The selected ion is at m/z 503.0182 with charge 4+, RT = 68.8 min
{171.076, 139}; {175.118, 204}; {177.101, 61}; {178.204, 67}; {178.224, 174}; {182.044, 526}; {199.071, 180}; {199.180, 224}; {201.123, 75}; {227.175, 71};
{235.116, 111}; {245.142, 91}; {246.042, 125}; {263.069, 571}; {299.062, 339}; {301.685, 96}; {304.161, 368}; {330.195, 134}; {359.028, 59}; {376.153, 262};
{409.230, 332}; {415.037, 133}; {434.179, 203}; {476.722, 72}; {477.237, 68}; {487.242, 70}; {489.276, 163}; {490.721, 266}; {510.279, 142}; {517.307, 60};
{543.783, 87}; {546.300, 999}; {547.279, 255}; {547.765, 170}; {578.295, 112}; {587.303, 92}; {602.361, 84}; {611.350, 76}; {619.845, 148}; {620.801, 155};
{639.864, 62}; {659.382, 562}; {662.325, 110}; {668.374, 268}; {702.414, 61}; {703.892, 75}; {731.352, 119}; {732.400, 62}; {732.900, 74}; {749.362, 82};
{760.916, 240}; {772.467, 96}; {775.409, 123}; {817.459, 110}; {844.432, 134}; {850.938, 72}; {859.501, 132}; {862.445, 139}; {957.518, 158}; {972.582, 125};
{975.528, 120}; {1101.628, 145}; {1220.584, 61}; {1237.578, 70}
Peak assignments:
m/z 175.118: y1+ +R
m/z 304.161: y2+ +E
m/z 546.300: y3+ +K(+114.04)
m/z 659.382: y4+ +L
m/z 330.195: y4++
m/z 772.467: y5+ +L
m/z 859.501: y6+ +S
m/z 972.582: y7+ +L
m/z 1101.628: y8+ +E
m/z 619.845: y9++ +H
m/z 668.374: y10++ +P
m/z 760.916: y12++ +AN
m/z 817.459: y13++ +L
m/z 409.230: y13++++
m/z 263.069: b2+ +DM(+15.99)
m/z 376.153: b3+ +L
m/z 1237.578: b11+
m/z 199.071: b2-CH4SO+
m/z 844.432: b8-CH4SO+
m/z 199.180: int LL-CO
m/z 201.123: int LS
m/z 227.175: int LL
m/z 235.116: int PH
Peptide: DM(+15.99)LLANPHELSLLK(+114.04)ER (prob. 0.99)
Elemental formula: C86H145N25O28S
Monoisotopic mass: 2008.0412 Da
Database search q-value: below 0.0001
From protein: Protein DDI1 homolog 2 (DDI2, Q5TDH0)
Residues: 140-155
Residues the ladder does not order: D1-M2, A5-N6

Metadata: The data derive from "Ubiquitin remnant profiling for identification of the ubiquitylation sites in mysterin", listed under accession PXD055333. The specimen is from Homo sapiens. Recorded for this sample: strain: HEK293T; material: cells; genotype: mysterin ATPase mutant (K2426A/K2775A) overexpression; extract: K-ε-GG ubiquitin remnant peptide enrichment. Cleaved with trypsin. Acquisition details: instrument Orbitrap Fusion Lumos, fragmentation HCD.